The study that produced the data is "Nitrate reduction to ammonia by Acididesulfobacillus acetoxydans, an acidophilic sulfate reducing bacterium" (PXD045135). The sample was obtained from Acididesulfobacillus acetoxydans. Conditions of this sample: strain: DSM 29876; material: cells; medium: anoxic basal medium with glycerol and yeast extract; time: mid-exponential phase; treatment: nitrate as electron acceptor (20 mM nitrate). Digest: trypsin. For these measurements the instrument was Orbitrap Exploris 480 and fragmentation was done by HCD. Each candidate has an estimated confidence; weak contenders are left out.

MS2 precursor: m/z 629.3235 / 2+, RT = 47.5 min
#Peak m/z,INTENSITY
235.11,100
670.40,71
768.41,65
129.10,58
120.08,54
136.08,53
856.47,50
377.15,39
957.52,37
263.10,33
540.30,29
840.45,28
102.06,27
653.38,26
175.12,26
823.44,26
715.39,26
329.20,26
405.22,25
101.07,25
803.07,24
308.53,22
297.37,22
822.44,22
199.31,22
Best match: DFNLDLFFAR
Posterior probability: 99%
Runners-up: none
PTMs: none
Molecular formula: C60H84N14O16
Bonds covered: 5 of 9
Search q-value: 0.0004
Protein match: Beta-lactamase superfamily domain protein (DEACI_4043, A0A8S0X7D2)
Protein positions: 370-379
Organism: Acididesulfobacillus acetoxydans
Precursor neutral mass: 1256.632 Da
Residues the ladder does not order: D1-F2, L6-A9
Peaks accounted for:
175.12 → y1
653.38 → y5
768.41 → y6
263.10 → b2
377.15 → b3
235.11 → a2
120.08 → F immonium